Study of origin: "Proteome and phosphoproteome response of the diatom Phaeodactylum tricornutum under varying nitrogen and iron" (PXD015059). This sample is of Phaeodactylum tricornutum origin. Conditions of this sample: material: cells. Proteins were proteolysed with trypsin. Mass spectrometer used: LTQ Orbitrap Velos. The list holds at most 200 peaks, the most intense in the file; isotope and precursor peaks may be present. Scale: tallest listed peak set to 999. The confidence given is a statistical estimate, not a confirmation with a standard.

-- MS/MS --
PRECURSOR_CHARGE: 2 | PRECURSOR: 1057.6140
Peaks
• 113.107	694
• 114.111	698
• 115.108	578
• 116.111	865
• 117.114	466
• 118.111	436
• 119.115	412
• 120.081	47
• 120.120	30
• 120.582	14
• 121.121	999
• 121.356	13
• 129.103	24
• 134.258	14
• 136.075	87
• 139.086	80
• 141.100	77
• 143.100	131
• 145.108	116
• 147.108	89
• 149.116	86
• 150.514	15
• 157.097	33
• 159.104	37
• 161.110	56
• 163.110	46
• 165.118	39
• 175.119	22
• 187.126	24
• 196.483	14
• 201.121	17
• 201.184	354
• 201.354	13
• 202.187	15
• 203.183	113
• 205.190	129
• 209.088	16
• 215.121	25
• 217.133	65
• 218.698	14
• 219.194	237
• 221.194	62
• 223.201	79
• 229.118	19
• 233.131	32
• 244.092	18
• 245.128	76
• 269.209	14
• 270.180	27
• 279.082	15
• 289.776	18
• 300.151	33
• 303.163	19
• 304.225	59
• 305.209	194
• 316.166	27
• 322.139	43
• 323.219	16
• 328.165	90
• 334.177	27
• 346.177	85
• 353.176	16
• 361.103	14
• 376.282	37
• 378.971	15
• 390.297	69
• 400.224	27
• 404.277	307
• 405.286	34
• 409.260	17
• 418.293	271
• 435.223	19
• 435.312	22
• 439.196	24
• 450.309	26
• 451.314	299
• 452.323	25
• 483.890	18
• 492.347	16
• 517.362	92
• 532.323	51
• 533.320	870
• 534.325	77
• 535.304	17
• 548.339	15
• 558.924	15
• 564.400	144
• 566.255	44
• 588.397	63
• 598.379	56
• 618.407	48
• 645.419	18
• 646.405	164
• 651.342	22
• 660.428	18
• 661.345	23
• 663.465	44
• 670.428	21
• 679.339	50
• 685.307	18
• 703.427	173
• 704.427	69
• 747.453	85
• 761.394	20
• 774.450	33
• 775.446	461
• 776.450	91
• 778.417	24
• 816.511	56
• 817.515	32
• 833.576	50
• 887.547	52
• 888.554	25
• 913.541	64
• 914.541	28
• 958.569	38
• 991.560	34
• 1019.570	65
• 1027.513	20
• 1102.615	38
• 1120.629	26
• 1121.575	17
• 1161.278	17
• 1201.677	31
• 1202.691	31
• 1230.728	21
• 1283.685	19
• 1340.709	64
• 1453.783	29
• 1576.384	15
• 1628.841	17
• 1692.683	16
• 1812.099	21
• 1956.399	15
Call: [iTRAQ8plex]-VLADLAANEPFAFK[iTRAQ8plex] (prob. 99%)
Chemical formula: C85[13C]14H156N22[15N]2O26 | Theoretical neutral mass: 2113.2033 Da | Error: +4.8 ppm | Intensity explained: 52% | From protein: 50S ribosomal protein L20 (PTTT1_LOCUS34632, A0A8J9TRZ8) | Position in protein: 81-94 | Species: Phaeodactylum tricornutum | Precursor neutral mass: 2113.213 Da
Peak assignments:
  113.107 reporter ion
  114.111 reporter ion
  115.108 reporter ion
  116.111 reporter ion
  117.114 reporter ion
  118.111 reporter ion
  119.115 reporter ion
  120.120 reporter ion
  121.121 reporter ion
  305.209 cleaved tag
  376.282 a_1
  404.277 b_1
  451.314 y_1
  517.362 b_2
  588.397 b_3
  598.379 y_2
  703.427 b_4
  704.427 b_4 isotope
  816.511 b_5
  817.515 b_5 isotope
  887.547 b_6
  888.554 b_6 isotope
  913.541 y_5
  914.541 y_5 isotope
  958.569 b_7
  1201.677 b_9